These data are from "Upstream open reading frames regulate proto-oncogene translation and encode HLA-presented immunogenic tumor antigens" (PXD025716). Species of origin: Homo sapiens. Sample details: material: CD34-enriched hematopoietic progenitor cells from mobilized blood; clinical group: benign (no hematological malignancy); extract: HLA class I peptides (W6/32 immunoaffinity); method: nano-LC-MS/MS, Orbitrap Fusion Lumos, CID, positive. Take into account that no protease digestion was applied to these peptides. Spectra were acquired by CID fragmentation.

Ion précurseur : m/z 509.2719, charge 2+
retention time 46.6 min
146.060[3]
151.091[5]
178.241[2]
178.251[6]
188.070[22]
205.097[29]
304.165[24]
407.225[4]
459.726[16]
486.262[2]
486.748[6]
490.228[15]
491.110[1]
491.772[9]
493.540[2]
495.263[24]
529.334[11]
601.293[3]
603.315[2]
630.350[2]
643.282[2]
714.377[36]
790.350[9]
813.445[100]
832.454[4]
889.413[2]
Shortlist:
#1 KASENAIVW - probable
PTMs: none | Elemental formula: C46H72N12O14 | Precursor error: +0.1 ppm | Share of listed intensity explained: 58% | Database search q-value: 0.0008
Fragment matches:
205.097 → y1
304.165 → y2
407.225 → b8^2+
601.293 → b6
714.377 → b7
813.445 → b8